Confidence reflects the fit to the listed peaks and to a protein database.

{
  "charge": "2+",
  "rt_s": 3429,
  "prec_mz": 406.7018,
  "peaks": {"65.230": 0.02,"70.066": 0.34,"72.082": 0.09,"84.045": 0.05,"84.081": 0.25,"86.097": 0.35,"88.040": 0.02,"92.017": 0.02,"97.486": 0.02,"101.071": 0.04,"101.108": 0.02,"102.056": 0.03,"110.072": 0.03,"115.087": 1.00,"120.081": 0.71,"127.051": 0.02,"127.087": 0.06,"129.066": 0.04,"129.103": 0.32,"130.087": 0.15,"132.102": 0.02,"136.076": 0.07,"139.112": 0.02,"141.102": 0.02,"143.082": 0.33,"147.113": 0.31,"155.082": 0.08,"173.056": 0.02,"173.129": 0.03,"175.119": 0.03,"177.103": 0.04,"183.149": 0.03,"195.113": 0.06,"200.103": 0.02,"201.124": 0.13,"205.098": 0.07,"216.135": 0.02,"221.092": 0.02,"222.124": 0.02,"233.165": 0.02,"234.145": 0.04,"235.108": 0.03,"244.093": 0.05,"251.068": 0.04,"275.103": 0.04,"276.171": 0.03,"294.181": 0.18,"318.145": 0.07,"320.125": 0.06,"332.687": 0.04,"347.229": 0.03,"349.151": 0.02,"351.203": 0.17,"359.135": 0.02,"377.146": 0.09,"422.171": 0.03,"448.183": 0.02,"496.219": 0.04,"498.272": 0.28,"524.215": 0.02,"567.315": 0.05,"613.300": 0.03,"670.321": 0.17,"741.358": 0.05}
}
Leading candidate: AAGDFGFK
Conf.: 99%
Other possibilities: none in contention
Modifications: none; Chemical formula: C38H53N9O11; Backbone bonds with an ion: 7 of 7; Neutral mass: 811.389 Da; Termini: one end was not made by the enzyme
Fragment ions: 147.113 y1 | 294.181 y2 | 351.203 y3 | 498.272 y4 | 613.300 y5 | 670.321 y6 | 741.358 y7 | 143.082 b2 | 200.103 b3 | 129.103 y1-H2O | 130.087 y1-NH3 | 276.171 y2-H2O | 115.087 a2 | 101.071 internal AG-CO | 129.066 internal AG | 173.056 internal GD | 177.103 internal FG-CO | 205.098 internal FG | 244.093 internal AGD | 320.125 internal GDF | 377.146 internal GDFG | 84.081 imm(K-NH3) | 88.040 imm(D) | 101.108 imm(K) | 120.081 imm(F)

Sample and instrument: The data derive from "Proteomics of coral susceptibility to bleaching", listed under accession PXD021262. The sample: organism: Montipora capitata; material: coral tissue and skeletal matrix. The protein sample was treated with trypsin for digestion. For these measurements the instrument was Q Exactive and fragmentation was done by HCD.